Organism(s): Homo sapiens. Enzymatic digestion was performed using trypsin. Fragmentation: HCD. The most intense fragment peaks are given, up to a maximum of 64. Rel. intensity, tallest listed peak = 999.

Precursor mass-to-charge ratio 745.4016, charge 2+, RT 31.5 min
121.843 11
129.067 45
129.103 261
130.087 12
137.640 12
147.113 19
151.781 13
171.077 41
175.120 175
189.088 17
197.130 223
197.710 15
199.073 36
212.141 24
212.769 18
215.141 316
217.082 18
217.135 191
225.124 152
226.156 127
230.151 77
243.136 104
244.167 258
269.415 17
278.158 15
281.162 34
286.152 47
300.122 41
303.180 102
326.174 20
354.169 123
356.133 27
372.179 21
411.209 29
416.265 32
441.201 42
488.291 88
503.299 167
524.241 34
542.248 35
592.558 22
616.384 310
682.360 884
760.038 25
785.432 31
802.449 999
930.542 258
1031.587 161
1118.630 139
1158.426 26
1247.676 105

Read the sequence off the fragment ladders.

Since the precursor at m/z 745.4016 has charge 2+, its neutral mass is 1488.789 Da.

y series, C-terminal residue first, counted from water plus a proton (19.018):
y1 175.120: +156.102 = R
y2 303.180: +128.060 = Q
y3 416.265: +113.085 = L/I
y4 503.299: +87.034 = S
y5 616.384: +113.085 = L/I
y? 802.449: +186.065 = maybe W, or A + D, or E + G; order not shown
y? 930.542: +128.093 = K
y? 1031.587: +101.045 = T
y? 1118.630: +87.043 = S
y? 1247.676: +129.046 = E
Whole peptide (MH+) minus the last y ion: 242.12 = maybe E + L/I, or K + N, or N + Q; order not shown

b ladder from the N-terminus, baseline proton = 1.007:
b2 243.136: +242.129 = maybe E + L/I, or K + N; order not shown
b3 372.179: +129.043 = E

From these steps alone: <gap 242.129>ESTK<gap 186.065>LSLQR. L is written for L/I.

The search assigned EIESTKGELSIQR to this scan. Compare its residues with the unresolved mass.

Gap 242.129 -> EI (242.127)
Gap 186.065 -> GE (186.064)
Whole peptide: calculated 1488.778 Da, measured 1488.789.

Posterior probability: 99%
Explained peaks:
y1	175.12
y2	303.18
y3	416.27
y4	503.30
y5	616.38
y7	802.45
y8	930.54
y9	1031.59
y10	1118.63
y11	1247.68
b2	243.14
b3	372.18
y2-NH3	286.15
y7-NH3	785.43
b2-H2O	225.12
b3-H2O	354.17
b4-H2O	441.20
b5-H2O	542.25
a2	215.14
internal ST-H2O	171.08
internal ST	189.09
internal ES-H2O	199.07
internal TK-H2O	212.14
internal ES	217.08
internal TK	230.15